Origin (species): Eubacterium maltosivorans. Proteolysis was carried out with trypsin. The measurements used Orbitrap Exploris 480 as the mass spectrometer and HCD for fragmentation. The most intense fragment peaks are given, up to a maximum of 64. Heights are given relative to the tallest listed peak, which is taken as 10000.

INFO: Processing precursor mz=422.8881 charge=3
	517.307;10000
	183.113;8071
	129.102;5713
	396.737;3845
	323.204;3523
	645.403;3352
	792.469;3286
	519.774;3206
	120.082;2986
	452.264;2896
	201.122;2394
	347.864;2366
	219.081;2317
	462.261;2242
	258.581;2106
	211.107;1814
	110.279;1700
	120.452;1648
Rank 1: EVDMFKTQLR (99%)
PTMs: none | Error: -1.1 ppm | Matched intensity: 58% | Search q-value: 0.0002 | Species: Eubacterium maltosivorans | Neutral mass: 1265.642 Da
Marked peaks:
	517.307;10000 [y4]
	183.113;8071 [none]
	129.102;5713 [none]
	396.737;3845 [y6^2]
	323.204;3523 [y5^2]
	645.403;3352 [y5]
	792.469;3286 [y6]
	519.774;3206 [y8^2]
	120.082;2986 [Imm-F]
	452.264;2896 [none]
	201.122;2394 [a2]
	347.864;2366 [none]
	219.081;2317 [none]
	462.261;2242 [y7^2]
	258.581;2106 [none]
	211.107;1814 [b2-18]
	110.279;1700 [none]
	120.452;1648 [none]